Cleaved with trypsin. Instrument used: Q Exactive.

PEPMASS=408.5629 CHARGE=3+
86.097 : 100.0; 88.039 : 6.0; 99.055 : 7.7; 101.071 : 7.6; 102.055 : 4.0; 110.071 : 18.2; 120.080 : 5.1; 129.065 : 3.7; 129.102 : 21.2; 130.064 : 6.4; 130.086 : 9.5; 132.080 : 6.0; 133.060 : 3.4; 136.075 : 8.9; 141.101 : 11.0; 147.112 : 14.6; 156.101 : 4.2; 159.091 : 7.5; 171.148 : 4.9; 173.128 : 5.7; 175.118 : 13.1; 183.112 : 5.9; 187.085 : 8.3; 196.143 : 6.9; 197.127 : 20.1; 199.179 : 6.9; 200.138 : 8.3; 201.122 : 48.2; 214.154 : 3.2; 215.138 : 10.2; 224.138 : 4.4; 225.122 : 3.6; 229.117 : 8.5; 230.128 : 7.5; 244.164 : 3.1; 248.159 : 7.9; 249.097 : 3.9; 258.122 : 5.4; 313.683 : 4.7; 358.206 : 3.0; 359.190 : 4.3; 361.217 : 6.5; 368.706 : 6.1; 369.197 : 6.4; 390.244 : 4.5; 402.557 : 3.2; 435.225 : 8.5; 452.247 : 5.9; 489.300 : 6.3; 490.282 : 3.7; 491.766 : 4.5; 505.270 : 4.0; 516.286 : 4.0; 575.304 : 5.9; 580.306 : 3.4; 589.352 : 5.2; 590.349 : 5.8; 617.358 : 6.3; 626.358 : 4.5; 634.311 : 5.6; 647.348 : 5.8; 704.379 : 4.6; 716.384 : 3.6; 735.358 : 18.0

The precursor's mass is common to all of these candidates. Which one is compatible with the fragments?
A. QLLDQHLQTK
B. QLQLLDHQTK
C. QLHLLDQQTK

Answer A: QLLDQHLQTK.

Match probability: 0.99
Interpreted peaks: 147.112 (y1), 248.159 (y2), 489.300 (y4), 626.358 (y5), 313.683 (y5++), 435.225 (y7++), 491.766 (y8++), 129.102 (y1-H2O), 130.086 (y1-NH3), 358.206 (y3-H2O), 359.190 (y3-NH3), 368.706 (y6-H2O++), 369.197 (y6-NH3++), 224.138 (b2-H2O), 225.122 (b2-NH3), 452.247 (b4-H2O), 580.306 (b5-H2O), 101.071 (a1), 214.154 (a2), 402.557 (parent-H2O+++), 86.097 (imm(L/I)), 88.039 (imm(D)), 110.071 (imm(H))